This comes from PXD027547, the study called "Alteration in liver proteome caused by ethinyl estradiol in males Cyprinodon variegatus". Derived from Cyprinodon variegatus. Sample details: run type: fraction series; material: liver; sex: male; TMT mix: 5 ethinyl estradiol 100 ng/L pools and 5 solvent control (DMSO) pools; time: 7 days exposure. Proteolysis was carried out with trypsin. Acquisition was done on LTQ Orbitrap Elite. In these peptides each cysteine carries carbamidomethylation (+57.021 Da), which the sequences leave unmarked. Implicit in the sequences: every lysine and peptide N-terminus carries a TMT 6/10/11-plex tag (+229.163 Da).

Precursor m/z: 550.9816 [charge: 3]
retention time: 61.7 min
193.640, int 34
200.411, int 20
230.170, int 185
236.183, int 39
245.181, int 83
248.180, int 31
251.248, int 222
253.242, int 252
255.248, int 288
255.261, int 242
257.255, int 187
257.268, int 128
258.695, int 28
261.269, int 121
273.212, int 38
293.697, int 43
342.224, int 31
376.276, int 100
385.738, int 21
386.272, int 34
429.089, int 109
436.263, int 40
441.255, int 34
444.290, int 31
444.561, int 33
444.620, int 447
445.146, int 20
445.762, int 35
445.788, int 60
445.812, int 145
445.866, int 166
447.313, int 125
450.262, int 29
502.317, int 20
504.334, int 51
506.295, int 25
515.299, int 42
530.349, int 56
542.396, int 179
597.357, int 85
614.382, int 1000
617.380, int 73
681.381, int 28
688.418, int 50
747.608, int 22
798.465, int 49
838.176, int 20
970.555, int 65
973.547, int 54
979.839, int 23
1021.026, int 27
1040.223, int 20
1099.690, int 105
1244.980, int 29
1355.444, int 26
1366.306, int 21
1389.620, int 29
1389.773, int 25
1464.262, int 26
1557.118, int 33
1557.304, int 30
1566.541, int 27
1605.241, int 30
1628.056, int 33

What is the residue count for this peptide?
It has 11 residues.

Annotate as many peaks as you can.
376.276 y1 +K
447.313 y2 +A
681.381 y4 +SM(+15.99)
386.272 b1 +R
193.640 b1 2+
614.382 b3 +LD
798.465 b5 +PS
450.262 b6 2+ +T
970.555 b7 +A
530.349 y3-CH4SO
617.380 y4-CH4SO
688.418 y5-CH4SO
973.547 y8-CH4SO
597.357 b3-NH3
441.255 b6-H2O 2+
230.170 tag ion

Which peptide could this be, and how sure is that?
RLDPSTASM(+15.99)AK 99%

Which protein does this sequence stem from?
Acyl-CoA dehydrogenase long chain (A0A3Q2E541), residues 372 to 382 (other genes whose proteins hold it: 1).

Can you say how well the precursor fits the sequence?
The calculated m/z equals 550.9798; accordingly, the error equals +3.2 ppm.

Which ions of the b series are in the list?
b1, b3, b5, b6 and b7.